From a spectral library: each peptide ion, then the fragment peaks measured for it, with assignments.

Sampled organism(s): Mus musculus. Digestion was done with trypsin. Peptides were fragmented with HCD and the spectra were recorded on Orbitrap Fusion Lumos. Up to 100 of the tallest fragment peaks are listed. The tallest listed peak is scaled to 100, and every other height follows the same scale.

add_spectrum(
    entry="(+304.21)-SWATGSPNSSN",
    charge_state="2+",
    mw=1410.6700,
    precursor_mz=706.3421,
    peaks=[(110.071, 7), (136.062, 13), (152.057, 7), (157.061, 6, "internal-SS-H2O"), (159.092, 6, "imm(W)"), (167.081, 7, "internal-SP-H2O"), (171.113, 10), (175.071, 5, "internal-SS"), (175.119, 12), (178.370, 7), (184.108, 12, "internal-PN-CO"), (185.092, 6, "internal-SP"), (195.076, 5), (196.108, 4), (199.108, 5), (202.082, 12, "y2-H2O"), (203.066, 15, "y2-NH3"), (212.103, 60, "internal-PN"), (213.087, 4), (220.093, 19, "y2"), (224.103, 4), (227.103, 5), (230.170, 23), (233.180, 8), (254.113, 4), (271.104, 10), (271.140, 6), (281.124, 28, "internal-SPN-H2O"), (282.108, 4), (289.114, 9, "y3-H2O"), (299.135, 40, "internal-SPN"), (305.214, 24, "tag ion"), (307.125, 5, "y3"), (323.135, 7), (340.161, 4), (341.146, 15), (348.257, 4), (350.146, 5), (351.130, 11), (352.706, 4), (358.173, 4), (364.251, 5, "a1"), (366.704, 10), (368.156, 15), (369.140, 9), (370.124, 6), (374.236, 5), (376.252, 6), (386.167, 10, "internal-SPNS"), (388.288, 13), (392.246, 47, "b1"), (395.214, 13), (421.168, 4, "y4"), (429.725, 5), (438.730, 7), (451.320, 15), (465.173, 5), (483.183, 9), (484.168, 4), (487.298, 9), (500.210, 10, "y5-H2O"), (501.194, 24, "y5-NH3"), (518.221, 40, "y5"), (520.305, 5), (548.373, 10), (550.330, 14, "a2"), (560.314, 7, "b2-H2O"), (574.821, 5), (578.325, 42, "b2"), (610.906, 5), (616.341, 5), (621.367, 12, "a3"), (635.375, 12), (648.359, 6), (649.362, 72, "b3"), (667.373, 4), (672.435, 4), (722.416, 6, "a4"), (732.400, 10, "b4-H2O"), (750.410, 40, "b4"), (763.406, 4), (779.435, 4, "a5"), (789.421, 11, "b5-H2O"), (796.417, 5), (804.428, 7), (807.431, 49, "b5"), (848.457, 6), (852.954, 9), (866.468, 47, "a6"), (875.451, 5), (876.452, 39, "b6-H2O"), (893.460, 7), (894.463, 100, "b6"), (925.458, 9), (1105.559, 7, "b8"), (1233.588, 4), (1234.584, 4), (1250.613, 44), (1253.622, 13), (1256.632, 12)]
)
Probability correct: 99%